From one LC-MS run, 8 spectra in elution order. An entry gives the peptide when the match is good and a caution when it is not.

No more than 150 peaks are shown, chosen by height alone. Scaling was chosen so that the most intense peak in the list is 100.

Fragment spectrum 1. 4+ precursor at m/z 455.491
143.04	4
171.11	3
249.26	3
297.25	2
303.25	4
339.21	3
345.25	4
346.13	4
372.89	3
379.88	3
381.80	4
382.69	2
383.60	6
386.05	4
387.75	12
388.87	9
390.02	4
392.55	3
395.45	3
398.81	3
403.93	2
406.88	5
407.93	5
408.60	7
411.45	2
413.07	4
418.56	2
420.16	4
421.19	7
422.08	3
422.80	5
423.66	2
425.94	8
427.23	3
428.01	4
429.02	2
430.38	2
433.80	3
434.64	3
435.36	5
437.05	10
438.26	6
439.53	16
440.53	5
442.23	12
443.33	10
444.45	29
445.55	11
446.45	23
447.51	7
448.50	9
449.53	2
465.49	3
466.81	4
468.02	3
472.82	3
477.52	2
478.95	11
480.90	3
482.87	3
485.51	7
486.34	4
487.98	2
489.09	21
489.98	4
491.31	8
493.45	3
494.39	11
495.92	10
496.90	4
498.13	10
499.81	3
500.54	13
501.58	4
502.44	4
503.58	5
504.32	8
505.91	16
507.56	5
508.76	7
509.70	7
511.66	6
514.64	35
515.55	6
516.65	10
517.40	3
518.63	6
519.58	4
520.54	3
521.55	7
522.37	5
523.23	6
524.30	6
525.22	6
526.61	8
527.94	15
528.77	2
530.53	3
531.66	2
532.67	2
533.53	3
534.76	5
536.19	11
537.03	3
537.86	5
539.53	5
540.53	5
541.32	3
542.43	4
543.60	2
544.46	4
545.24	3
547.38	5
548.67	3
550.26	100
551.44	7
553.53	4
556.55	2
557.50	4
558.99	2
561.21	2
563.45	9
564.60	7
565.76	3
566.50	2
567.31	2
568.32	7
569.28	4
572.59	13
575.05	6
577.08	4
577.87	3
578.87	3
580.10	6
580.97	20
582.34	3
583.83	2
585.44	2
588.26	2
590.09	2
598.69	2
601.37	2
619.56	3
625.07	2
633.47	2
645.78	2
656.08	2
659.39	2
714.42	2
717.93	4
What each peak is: 303.25 = y2 +KR, 550.26 = y14 3+, 171.11 = b2 +GI
Leading candidate: GITINTAHIEYSTDKR
ID confidence: 0.95
Modified residues: none; Formula: C78H127N23O27; Calculated mass: 1817.9272 Da; Intensity explained: 11%; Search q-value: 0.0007; From protein: Elongation factor Tu (tuf, Q4A9G1)

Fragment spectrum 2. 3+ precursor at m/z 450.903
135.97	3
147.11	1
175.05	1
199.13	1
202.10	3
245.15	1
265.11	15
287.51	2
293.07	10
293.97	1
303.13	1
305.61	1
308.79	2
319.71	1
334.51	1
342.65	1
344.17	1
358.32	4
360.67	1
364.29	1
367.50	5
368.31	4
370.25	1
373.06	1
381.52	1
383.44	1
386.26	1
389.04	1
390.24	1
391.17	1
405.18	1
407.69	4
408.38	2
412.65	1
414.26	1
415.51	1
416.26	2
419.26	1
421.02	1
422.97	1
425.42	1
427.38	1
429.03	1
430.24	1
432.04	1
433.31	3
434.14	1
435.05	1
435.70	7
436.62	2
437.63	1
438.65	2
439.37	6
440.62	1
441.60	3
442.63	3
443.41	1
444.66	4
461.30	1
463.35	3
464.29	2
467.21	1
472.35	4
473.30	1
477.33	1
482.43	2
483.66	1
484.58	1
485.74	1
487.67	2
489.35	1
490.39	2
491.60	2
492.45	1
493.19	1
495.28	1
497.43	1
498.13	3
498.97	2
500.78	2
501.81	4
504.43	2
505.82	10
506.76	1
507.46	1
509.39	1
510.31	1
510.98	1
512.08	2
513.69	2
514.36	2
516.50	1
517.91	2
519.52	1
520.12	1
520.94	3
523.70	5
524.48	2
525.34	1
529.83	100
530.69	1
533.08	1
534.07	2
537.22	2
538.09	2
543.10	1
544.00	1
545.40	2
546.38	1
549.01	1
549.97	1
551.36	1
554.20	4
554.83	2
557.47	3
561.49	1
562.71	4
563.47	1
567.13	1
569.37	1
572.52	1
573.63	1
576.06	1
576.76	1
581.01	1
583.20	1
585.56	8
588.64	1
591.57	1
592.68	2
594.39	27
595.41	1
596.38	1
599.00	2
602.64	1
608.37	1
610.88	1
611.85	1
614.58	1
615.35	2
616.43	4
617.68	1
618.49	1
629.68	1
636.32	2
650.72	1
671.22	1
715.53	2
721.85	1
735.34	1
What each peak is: 545.40 = y4, 616.43 = y5 +A, 308.79 = y5 2+, 715.53 = y6 +V, 358.32 = y6 2+, 407.69 = y7 2+ +V, 472.35 = y8 2+ +E, 529.83 = y9 2+ +D, 594.39 = y10 2+ +E, 293.07 = b2 +YE, 537.22 = b4 +DE, 585.56 = y10-H2O 2+, 265.11 = a2, 546.38 = y4 iso1
Leading candidate: YEDEVVAELKR
ID confidence: 0.99
Modified residues: none; Formula: C59H95N15O21; Calculated mass: 1349.6827 Da; Intensity explained: 46%; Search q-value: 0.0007; From protein: Putative aminopeptidase (MHJ_0125, Q4AAK4)

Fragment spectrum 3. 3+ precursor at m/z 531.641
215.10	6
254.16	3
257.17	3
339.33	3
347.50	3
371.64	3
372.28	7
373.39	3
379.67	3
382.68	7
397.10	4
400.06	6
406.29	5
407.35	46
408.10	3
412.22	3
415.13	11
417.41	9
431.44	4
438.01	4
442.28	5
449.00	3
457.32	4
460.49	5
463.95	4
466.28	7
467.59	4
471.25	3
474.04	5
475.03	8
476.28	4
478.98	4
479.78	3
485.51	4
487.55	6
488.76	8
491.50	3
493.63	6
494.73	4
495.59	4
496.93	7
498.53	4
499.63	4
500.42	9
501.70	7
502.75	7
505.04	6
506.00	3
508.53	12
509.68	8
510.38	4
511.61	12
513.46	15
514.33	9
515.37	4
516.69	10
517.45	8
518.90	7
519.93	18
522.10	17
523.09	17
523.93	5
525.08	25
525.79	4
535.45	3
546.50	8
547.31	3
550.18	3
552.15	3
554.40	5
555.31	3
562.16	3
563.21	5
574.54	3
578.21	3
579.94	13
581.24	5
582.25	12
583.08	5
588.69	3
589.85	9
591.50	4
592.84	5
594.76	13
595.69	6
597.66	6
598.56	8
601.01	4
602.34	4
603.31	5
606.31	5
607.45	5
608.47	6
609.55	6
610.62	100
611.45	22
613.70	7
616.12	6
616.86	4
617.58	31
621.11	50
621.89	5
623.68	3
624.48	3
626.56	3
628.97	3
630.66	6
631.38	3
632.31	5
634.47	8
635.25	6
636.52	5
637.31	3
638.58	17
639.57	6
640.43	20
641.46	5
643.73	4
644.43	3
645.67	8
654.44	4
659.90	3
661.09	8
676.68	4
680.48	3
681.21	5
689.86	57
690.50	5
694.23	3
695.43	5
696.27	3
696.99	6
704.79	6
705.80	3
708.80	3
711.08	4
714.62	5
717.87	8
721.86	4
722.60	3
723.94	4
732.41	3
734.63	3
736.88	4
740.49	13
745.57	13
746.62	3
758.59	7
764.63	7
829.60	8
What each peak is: -
Leading candidate: no peptide assigned

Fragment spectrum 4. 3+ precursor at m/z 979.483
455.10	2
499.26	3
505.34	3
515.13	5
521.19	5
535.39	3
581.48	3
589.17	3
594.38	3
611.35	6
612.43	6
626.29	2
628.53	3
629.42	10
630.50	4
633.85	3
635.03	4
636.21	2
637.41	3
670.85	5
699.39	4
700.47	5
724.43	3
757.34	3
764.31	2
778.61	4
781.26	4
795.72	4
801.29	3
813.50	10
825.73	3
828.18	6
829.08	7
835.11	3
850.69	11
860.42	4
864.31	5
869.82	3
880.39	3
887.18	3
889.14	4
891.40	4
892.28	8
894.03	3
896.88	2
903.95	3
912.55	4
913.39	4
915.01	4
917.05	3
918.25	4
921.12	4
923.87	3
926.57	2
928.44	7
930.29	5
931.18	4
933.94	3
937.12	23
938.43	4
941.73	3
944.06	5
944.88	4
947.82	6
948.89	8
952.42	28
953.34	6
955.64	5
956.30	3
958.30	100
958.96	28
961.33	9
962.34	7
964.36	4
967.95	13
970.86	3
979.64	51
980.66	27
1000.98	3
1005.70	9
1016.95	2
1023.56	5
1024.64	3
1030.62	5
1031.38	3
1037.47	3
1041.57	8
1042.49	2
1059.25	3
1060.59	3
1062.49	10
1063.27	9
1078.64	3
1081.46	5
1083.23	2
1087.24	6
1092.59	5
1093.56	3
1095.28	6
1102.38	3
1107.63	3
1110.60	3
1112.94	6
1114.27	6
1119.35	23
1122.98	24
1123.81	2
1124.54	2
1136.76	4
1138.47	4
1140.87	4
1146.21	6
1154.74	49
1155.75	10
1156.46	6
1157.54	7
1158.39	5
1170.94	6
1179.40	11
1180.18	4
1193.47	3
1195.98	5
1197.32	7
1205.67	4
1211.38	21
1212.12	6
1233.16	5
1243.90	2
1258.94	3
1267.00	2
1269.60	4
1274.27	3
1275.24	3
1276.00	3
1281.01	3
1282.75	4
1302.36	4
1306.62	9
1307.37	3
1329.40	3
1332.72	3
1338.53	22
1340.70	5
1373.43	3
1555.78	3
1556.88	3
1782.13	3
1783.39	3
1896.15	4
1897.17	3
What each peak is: 505.34 = y4, 928.44 = y7 +M[+15.9949]M[+15.9949]E, 1269.60 = y10 +LDL, 1340.70 = y11 +A, 1555.78 = y13 +TN, 1005.70 = y18 2+, 1062.49 = y19 2+ +N, 1119.35 = y20 2+ +L, 1211.38 = y22 2+ +IA, 1275.24 = y23 2+ +K, 850.69 = y23 3+, 1332.72 = y24 2+ +D, 629.42 = b6, 700.47 = b7 +A, 813.50 = b8 +L, 1282.75 = b13, 1078.64 = b21 2+, 1338.53 = b25 2+, 499.26 = b5-NH3, 611.35 = b6-H2O, 1041.57 = y8 or b10, 1154.74 = y21 2+ or b11, 630.50 = b6 iso1, 1556.88 = y13 iso1
Leading candidate: ANSDKIALNNIGAVTNALDLM[+15.9949]M[+15.9949]EKDSR
ID confidence: 0.99
Modified residues: oxidation on M21 and oxidation on M22; Formula: C120H206N36O45S2; Calculated mass: 2935.4379 Da; Intensity explained: 23%; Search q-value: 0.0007; From protein: Pyruvate dehydrogenase (pdhB, Q4AAL7)

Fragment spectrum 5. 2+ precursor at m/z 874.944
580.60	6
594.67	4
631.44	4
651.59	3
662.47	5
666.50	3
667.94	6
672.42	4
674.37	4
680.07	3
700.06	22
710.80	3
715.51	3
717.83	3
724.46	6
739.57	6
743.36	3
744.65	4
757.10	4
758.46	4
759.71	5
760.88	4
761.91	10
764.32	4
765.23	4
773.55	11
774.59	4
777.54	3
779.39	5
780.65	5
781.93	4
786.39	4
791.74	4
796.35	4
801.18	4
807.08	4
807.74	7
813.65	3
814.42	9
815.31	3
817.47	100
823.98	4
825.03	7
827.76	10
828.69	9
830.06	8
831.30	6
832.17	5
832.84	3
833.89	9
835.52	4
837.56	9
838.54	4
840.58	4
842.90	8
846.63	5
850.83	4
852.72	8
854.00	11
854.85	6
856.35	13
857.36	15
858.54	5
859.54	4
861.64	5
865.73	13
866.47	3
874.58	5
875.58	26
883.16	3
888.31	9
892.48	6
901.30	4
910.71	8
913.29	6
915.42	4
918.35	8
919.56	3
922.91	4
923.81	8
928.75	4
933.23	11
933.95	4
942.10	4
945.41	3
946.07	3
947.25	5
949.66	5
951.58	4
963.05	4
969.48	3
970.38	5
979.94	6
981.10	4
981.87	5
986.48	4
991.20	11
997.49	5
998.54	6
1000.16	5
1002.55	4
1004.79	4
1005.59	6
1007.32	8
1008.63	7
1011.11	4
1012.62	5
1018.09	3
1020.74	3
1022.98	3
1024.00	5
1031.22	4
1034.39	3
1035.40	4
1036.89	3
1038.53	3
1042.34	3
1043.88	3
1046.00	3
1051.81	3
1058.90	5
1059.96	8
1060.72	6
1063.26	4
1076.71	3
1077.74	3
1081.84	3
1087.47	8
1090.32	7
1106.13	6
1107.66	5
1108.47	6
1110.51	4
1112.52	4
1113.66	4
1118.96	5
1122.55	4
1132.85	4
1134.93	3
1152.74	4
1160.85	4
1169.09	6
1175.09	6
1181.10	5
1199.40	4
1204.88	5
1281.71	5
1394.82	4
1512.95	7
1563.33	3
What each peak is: 662.47 = y6, 892.48 = y8 +DD, 761.91 = y14 2+, 857.36 = b8, 1087.47 = b10 +DD, 865.73 = prec-H2O 2+, 858.54 = b8 iso1
Leading candidate: LLGALEM[+15.9949]IDDGEIDTK
ID confidence: 0.90
Modified residues: oxidation on M7; Formula: C74H125N17O29S; Calculated mass: 1747.8550 Da; Intensity explained: 7%; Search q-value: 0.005; From protein: Inorganic pyrophosphatase (ppa, Q4A982)

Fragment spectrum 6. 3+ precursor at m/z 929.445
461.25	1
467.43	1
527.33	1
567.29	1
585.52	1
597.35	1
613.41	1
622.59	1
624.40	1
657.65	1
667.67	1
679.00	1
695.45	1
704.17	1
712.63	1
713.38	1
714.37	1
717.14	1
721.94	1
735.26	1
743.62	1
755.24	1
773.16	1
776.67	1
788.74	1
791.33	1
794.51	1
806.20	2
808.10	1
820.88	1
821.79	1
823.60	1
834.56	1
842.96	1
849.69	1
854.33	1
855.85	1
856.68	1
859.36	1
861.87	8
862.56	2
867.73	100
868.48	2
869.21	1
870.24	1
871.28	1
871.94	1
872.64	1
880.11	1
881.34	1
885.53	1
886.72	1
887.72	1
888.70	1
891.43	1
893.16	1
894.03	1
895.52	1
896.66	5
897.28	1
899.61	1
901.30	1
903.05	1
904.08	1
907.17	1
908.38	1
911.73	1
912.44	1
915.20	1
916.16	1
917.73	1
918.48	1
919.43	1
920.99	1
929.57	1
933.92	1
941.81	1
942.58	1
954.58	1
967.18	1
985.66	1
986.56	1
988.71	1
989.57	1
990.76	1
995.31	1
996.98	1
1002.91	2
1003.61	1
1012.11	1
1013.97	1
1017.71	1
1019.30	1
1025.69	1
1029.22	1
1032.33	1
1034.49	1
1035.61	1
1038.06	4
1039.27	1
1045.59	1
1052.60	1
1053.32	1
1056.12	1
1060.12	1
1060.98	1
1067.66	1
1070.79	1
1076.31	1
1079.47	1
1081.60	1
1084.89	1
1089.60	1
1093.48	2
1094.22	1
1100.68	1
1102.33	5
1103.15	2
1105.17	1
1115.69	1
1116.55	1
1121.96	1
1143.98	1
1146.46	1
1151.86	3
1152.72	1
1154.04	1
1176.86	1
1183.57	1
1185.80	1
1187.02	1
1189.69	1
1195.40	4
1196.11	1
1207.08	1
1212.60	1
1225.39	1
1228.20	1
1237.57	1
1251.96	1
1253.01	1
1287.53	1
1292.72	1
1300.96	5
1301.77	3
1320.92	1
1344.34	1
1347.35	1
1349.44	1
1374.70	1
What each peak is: 1102.33 = y20 2+, 1151.86 = y21 2+ +V, 1195.40 = y22 2+ +S, 1300.96 = y24 2+ +PN, 867.73 = y24 3+, 896.66 = y25 3+ +S, 861.87 = y24-NH3 3+ or y24-H2O 3+
Leading candidate: VSPNSVQAYVMGEHGDSSFVAYSNIK
ID confidence: 0.90
Modified residues: none; Formula: C122H184N32O41S; Calculated mass: 2785.3017 Da; Intensity explained: 61%; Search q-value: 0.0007; From protein: L-lactate dehydrogenase (ldh, P0C0J3)

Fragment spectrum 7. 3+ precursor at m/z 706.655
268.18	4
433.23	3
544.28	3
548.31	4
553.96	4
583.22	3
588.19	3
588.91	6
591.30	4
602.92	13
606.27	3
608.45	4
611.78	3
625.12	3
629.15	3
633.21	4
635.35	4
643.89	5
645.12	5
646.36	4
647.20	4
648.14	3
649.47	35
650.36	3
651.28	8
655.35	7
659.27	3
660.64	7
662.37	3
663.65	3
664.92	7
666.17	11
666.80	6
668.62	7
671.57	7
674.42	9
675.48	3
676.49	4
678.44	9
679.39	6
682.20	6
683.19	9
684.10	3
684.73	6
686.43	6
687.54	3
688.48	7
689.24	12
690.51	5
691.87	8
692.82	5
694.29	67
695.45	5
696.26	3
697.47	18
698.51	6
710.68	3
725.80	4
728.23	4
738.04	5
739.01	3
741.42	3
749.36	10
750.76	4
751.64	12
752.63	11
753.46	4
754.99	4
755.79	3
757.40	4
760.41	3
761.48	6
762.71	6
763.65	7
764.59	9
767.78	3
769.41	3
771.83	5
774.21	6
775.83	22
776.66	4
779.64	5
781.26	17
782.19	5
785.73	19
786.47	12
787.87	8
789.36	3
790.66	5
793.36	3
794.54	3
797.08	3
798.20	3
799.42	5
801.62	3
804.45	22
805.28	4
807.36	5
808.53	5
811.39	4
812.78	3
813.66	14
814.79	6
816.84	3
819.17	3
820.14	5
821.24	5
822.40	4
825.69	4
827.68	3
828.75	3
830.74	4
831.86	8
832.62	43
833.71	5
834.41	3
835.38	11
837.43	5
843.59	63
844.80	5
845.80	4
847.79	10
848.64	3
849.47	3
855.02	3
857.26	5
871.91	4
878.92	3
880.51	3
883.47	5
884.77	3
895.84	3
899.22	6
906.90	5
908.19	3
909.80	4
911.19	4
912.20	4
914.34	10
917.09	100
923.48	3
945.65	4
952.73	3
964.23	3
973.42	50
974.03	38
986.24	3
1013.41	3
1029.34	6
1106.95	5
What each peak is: 799.42 = y7, 914.34 = y8 +D, 1013.41 = y9 +V, 785.73 = y14 2+, 843.59 = y15 2+ +D, 917.09 = y16 2+ +F, 973.42 = y17 2+ +L, 649.47 = y17 3+, 683.19 = y18 3+ +T, 433.23 = b4, 548.31 = b5 +D, 602.92 = b11 2+, 781.26 = y7-H2O, 674.42 = b7-H2O, 651.28 = b12-H2O 2+, 675.48 = b7-H2O iso1, 782.19 = y7-H2O iso1
Leading candidate: ATLFDGSFHEVDSSEMAFK
ID confidence: 0.99
Modified residues: none; Formula: C94H136N22O32S; Calculated mass: 2116.9412 Da; Intensity explained: 30%; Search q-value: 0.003; From protein: Elongation factor G (fusA, Q4AAQ6)

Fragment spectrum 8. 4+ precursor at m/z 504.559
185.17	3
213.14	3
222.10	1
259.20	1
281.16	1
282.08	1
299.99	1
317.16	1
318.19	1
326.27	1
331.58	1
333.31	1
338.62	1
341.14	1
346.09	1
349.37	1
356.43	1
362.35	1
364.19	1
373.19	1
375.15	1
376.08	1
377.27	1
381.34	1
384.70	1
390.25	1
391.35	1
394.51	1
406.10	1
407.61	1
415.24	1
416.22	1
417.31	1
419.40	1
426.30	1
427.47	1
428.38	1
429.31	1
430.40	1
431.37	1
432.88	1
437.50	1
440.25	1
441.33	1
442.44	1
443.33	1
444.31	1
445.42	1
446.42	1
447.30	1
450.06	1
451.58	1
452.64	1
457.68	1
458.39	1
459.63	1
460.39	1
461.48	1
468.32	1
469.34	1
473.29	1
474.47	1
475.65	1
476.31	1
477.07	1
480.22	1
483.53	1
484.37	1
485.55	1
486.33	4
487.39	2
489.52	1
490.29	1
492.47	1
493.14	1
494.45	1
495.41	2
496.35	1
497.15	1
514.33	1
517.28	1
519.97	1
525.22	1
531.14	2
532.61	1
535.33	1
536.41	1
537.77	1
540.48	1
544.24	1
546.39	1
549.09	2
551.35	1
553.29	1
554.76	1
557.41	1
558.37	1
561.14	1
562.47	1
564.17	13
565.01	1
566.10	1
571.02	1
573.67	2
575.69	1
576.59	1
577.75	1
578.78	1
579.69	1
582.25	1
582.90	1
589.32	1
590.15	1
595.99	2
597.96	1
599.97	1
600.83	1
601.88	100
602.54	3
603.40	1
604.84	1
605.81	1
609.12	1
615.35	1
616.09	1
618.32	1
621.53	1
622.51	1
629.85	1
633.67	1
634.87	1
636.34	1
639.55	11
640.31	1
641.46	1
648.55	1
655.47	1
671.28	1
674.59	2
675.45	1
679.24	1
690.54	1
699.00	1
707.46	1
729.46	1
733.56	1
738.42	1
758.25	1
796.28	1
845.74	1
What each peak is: 531.14 = y14 3+, 564.17 = y15 3+ +V, 601.88 = y16 3+ +L, 639.55 = y17 3+ +L, 213.14 = b2 +VL, 185.17 = a2
Leading candidate: VLLVDKPVLSYILESAKK
ID confidence: 0.90
Modified residues: none; Formula: C95H163N21O26; Calculated mass: 2014.2078 Da; Intensity explained: 63%; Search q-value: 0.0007; From protein: Putative lipoprotein (MHJ_0362, Q4A9X1)

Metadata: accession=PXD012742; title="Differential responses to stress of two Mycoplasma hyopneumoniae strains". Organisms in this study: Mesomycoplasma hyopneumoniae J and Mesomycoplasma hyopneumoniae 7448. Digestion: trypsin. Spectra were recorded on LTQ Orbitrap Elite using CID fragmentation. Expect fragment mass errors of up to 0.5 m/z.